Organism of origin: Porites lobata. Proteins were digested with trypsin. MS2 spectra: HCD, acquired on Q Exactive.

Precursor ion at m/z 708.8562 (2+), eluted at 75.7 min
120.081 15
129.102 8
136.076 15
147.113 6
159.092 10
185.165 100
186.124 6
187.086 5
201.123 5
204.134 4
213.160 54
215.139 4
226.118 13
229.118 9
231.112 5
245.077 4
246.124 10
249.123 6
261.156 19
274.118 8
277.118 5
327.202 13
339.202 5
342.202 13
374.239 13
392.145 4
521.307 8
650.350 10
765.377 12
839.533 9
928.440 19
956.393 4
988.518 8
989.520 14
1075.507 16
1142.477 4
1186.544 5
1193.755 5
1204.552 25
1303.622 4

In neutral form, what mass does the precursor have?
The m/z less the proton mass (1.00728), all multiplied by 2, is 1415.698 Da.

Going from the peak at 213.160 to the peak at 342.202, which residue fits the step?
With a residue mass of 129.043, glutamate (E) matches the gap of 129.042.

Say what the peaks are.
y1 +K: 147.113
y2 +G: 204.134
y3 +G: 261.156
y4 +L: 374.239
y5 +F: 521.307
y6 +E: 650.350
y7 +D: 765.377
y8 +Y: 928.440
y9 +F: 1075.507
y10 +E: 1204.552
y11 +V: 1303.622
b2 +IV: 213.160
b3 +E: 342.202
y1-H2O: 129.102
y2-H2O: 186.124
y10-H2O: 1186.544
a2: 185.165
VE-CO internal: 201.123
VE internal: 229.118
DE internal: 245.077
EF-CO internal: 249.123
EF internal: 277.118
DEF internal: 392.145
imm F: 120.081
imm Y: 136.076

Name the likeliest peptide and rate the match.
IVEFYDEFLGGK (prob. 0.99)

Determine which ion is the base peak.
Identity of m/z 185.165: a2 - the first 2 residues (IV), charge 1+, minus CO.

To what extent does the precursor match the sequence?
The expected m/z is 708.8559, making the error +0.4 ppm.